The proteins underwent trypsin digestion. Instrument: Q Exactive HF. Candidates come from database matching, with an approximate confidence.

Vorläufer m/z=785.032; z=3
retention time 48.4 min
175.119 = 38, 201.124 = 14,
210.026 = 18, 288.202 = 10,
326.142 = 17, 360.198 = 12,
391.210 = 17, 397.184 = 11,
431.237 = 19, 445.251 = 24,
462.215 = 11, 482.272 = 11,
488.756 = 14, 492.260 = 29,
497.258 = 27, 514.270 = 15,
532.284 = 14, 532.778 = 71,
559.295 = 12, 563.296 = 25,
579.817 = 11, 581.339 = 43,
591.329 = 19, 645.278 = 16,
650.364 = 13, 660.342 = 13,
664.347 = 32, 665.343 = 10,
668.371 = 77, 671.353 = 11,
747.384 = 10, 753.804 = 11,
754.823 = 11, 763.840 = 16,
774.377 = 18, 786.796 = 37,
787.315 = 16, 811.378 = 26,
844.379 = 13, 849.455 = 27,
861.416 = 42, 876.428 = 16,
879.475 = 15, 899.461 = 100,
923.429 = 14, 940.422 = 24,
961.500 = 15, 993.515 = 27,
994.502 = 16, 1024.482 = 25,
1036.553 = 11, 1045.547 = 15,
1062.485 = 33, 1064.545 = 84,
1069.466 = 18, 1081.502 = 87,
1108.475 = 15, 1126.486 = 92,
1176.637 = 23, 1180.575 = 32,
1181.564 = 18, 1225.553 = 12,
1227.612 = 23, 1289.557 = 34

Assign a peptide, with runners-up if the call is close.
RPDIVSPGGNAYGEEM[Oxidation]TATCLR (0.99)

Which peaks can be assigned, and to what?
175.119 is y1; 288.202 is y2; 391.210 is y3; 492.260 is y4; 563.296 is y5; 664.347 is y6; 811.378 is y7; 940.422 is y8; 1069.466 is y9; 1126.486 is y10; 1289.557 is y11; 645.278 is y11^2; 482.272 is b4; 581.339 is b5; 668.371 is b6; 879.475 is b9; 993.515 is b10; 497.258 is b10^2; 1064.545 is b11; 532.778 is b11^2; 1227.612 is b12; 747.384 is y7-64; 397.184 is y7-18^2; 876.428 is y8-64; 1062.485 is y10-64; 1108.475 is y10-18; 1225.553 is y11-64; 650.364 is b6-18; 431.237 is b9-18^2; 1036.553 is a11

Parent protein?
Allophycocyanin alpha chain (apcA, Q01951), residues 62 to 83.

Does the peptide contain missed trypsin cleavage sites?
There are none.